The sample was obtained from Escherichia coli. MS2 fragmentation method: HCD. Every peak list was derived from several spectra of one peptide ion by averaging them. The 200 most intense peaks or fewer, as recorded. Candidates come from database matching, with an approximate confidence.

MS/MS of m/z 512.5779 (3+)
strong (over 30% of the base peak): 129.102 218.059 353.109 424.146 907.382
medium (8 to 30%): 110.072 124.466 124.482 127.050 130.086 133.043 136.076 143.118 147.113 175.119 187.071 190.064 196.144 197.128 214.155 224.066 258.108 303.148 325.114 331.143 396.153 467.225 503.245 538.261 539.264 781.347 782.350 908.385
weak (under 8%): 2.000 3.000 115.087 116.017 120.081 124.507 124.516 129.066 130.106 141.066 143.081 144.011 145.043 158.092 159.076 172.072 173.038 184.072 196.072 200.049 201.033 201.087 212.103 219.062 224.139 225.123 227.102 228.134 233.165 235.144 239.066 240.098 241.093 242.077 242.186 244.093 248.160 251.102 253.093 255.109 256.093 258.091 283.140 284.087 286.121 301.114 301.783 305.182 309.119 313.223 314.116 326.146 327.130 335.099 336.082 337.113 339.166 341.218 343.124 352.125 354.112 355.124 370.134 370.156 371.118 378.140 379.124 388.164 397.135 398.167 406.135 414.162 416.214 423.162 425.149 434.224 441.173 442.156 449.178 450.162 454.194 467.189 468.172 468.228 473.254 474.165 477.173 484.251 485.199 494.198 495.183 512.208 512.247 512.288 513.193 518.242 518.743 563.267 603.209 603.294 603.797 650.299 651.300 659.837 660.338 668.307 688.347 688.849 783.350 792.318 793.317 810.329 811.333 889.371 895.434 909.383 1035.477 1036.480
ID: C(+57.02)GIGIKPC(+57.02)SEEGTK
Estimated confidence: 99%
Also possible: none in contention
Elemental formula: C62H106N18O23S2 | Protein: Isocitrate dehydrogenase [NADP] (icd, P08200) | Location: 194-207 | Order not fixed by the main ion series: none
Fragment matches: y(1)-H2O+ at 129.10, y(1)-NH3+ at 130.09, y(1)-H2O+ M+1 at 130.11, a(1)+ at 133.04, y(1)+ at 147.11, a(2)+ at 190.06, b(2)-H2O+ at 200.05, b(2)+ at 218.06, b(2)+ M+1 at 219.06, internal GIG at 228.13, y(2)+ at 248.16, a(3)+ at 303.15, y(3)+ at 305.18, b(3)+ at 331.14, internal GIGI at 341.22, b(4)-H2O+ at 370.16, b(4)+ at 388.16, y(4)-H2O+ at 416.21, y(4)+ at 434.22, y(8)++ at 454.19, internal PC(+57.02)SE at 474.17, y(9)++ at 518.24, y(9)++ M+1 at 518.74, y(5)+ at 563.27, internal PC(+57.02)SEE at 603.21, y(11)++ at 603.29, y(11)++ M+1 at 603.80, y(6)+ at 650.30, y(6)+ M+1 at 651.30, y(12)++ at 659.84, y(12)++ M+1 at 660.34, y(13)++ at 688.35, y(13)++ M+1 at 688.85, y(7)-H2O+ at 792.32, y(7)+ at 810.33, y(7)+ M+1 at 811.33, y(8)-H2O+ at 889.37, y(8)+ at 907.38, y(8)+ M+1 at 908.39, y(8)+ M+2 at 909.38, y(9)+ at 1035.48, y(9)+ M+1 at 1036.48